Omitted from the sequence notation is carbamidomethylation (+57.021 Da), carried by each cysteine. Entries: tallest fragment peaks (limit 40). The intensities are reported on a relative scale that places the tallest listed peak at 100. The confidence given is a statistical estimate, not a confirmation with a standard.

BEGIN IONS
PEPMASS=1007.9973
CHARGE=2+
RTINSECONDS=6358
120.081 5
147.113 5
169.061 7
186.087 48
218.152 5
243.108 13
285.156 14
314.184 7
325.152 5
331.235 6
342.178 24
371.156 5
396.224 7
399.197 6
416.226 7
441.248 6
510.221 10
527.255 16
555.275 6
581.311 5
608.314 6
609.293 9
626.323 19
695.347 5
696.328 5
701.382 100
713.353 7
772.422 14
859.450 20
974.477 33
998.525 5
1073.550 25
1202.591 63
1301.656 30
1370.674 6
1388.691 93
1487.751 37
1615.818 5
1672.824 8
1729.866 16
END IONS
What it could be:
  GQVGGQVSVEVDSAPGTDLAK with an M+1 precursor	good, 90%
Modifications: none
Calculated mass: 2013.0015 Da
Intensity explained: 94%
Cleavages seen: 16 of 20
Organism: Homo sapiens
Observed mass: 2013.980 Da (M+1 peak)
Matched peaks:
m/z 147.113: y1
m/z 218.152: y2
m/z 331.235: y3
m/z 701.382: y7
m/z 772.422: y8
m/z 859.450: y9
m/z 974.477: y10
m/z 1073.550: y11
m/z 1202.591: y12
m/z 1301.656: y13
m/z 1388.691: y14
m/z 1487.751: y15
m/z 1615.818: y16
m/z 1672.824: y17
m/z 1729.866: y18
m/z 186.087: b2
m/z 285.156: b3
m/z 342.178: b4
m/z 399.197: b5
m/z 527.255: b6
m/z 626.323: b7
m/z 713.353: b8
m/z 1370.674: y14-H2O
m/z 169.061: b2-NH3
m/z 325.152: b4-NH3
m/z 608.314: b7-H2O
m/z 609.293: b7-NH3
m/z 695.347: b8-H2O
m/z 696.328: b8-NH3
m/z 314.184: a4
m/z 243.108: internal-GGQ
m/z 371.156: internal-DSAP
m/z 555.275: internal-PGTDLA

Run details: The material is from Homo sapiens. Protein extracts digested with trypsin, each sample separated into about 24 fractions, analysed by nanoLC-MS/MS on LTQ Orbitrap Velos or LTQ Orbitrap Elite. Enzyme: trypsin. Peptide fragmentation: HCD.